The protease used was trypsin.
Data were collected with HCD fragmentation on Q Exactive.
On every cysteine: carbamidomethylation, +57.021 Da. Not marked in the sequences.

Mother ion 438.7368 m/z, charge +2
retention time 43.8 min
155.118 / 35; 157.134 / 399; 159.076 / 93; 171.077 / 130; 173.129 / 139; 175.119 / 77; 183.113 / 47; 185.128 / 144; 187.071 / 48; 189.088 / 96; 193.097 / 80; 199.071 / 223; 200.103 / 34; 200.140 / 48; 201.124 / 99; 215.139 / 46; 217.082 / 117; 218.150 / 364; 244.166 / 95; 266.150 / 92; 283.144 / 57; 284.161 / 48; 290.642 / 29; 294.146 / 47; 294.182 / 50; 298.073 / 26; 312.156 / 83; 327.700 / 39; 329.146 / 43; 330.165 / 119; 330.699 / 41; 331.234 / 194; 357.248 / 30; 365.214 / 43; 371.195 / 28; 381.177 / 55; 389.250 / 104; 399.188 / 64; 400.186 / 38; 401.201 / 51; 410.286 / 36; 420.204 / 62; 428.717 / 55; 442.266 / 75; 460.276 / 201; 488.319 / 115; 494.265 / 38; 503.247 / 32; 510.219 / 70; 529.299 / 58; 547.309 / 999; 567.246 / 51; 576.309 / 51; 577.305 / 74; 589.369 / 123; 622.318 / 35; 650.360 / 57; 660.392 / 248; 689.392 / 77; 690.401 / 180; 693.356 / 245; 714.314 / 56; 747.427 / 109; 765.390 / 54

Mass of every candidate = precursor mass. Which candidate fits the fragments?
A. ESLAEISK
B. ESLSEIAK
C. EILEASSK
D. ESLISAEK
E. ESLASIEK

Best fit: B
Matches (b and y ions) = 7 for A, 9 for B, 1 for C, 6 for D and 7 for E.

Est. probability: 99%
Ion assignments:
- int. IA-CO, 157.134
- int. IA, 185.128
- a2, 189.088
- b2-H2O, 199.071
- y2-H2O, 200.140
- y2-NH3, 201.124
- b2, 217.082
- y2, 218.150
- b3-H2O, 312.156
- b3, 330.165
- y6++, 330.699
- y3, 331.234
- y7-H2O++, 365.214
- b4-H2O, 399.188
- int. SEIA, 401.201
- y4-H2O, 442.266
- y4, 460.276
- y5-H2O, 529.299
- y5, 547.309
- y6, 660.392
- y7, 747.427